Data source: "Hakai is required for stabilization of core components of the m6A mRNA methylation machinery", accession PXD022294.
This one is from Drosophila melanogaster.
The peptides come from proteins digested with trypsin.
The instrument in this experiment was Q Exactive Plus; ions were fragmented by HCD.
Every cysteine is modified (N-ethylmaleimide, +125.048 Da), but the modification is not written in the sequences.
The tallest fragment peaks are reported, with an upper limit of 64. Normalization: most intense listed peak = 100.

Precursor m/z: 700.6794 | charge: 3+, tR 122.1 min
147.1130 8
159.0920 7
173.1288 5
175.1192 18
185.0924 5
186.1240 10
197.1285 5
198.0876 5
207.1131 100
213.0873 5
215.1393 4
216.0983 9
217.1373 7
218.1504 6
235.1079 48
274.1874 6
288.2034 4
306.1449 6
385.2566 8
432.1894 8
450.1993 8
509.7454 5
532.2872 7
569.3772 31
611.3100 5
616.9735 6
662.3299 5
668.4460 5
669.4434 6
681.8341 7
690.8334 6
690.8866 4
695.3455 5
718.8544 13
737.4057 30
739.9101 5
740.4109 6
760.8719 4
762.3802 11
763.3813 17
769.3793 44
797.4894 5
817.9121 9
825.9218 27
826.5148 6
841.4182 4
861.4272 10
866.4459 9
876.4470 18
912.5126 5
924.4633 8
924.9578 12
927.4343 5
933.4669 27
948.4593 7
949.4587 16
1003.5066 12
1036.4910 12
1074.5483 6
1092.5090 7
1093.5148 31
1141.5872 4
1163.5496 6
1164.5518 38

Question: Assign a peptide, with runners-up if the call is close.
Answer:
#1 SFNTLTTNFAHEPSAHLGR (0.99)

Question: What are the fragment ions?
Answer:
- 175.12: y1
- 185.09: internal-PS
- 197.13: internal-TL-H2O
- 198.09: internal-NT-H2O
- 207.11: a2
- 215.14: internal-TL
- 216.10: internal-NT
- 235.11: b2
- 432.19: b4-H2O
- 450.20: b4
- 611.31: y11++
- 718.85: y13++
- 737.41: y7
- 760.87: y14-NH3++
- 769.38: y14++
- 825.92: y15++
- 866.45: y8
- 876.45: y16++
- 924.46: y17-H2O++
- 924.96: y17-NH3++
- 933.47: y17++
- 1003.51: y9
- 1074.55: y10

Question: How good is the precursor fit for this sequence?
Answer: Calculation gives m/z 700.6801, hence an error of -1.0 ppm.

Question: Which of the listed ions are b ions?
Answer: b2 and b4.

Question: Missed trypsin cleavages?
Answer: There are none.

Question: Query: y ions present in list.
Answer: y1, y7, y8, y9, y10, y11, y13, y14, y15, y16 and y17.